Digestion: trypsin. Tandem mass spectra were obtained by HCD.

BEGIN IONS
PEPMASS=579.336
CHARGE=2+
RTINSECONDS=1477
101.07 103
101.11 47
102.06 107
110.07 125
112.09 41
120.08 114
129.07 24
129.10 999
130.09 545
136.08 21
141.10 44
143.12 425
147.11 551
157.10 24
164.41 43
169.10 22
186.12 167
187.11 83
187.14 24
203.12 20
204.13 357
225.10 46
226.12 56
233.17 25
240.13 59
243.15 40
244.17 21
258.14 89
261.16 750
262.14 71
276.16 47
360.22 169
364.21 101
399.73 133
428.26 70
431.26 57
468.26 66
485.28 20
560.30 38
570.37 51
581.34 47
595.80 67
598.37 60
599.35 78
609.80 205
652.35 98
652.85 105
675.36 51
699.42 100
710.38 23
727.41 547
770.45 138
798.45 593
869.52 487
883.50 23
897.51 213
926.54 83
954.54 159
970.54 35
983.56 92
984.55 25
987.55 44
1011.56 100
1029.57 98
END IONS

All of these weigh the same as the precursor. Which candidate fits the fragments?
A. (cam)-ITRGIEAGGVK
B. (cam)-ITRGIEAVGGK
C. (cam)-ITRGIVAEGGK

Option B: (cam)-ITRGIEAVGGK. Ion types: b and y; matched: 13 for A, 17 for B and 11 for C.

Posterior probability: 0.90
Fragment ions:
101.11 imm K
102.06 imm E
112.09 imm R-NH3
129.10 y1-H2O
130.09 y1-NH3
143.12 a1
147.11 y1
157.10 int(VG)
186.12 y2-H2O
187.11 y2-NH3
204.13 y2
243.15 y3-H2O
244.17 a2
261.16 y3
360.22 y4
364.21 b6 2+
399.73 b7 2+
428.26 b3
431.26 y5
468.26 b4-NH3
485.28 b4
560.30 y6
570.37 a5
581.34 b5-NH3
598.37 b5
699.42 a6
710.38 b6-NH3
727.41 b6
770.45 a7
798.45 b7
869.52 a8
897.51 b8
926.54 a9
954.54 b9
970.54 y10-NH3
983.56 a10
987.55 y10
1011.56 b10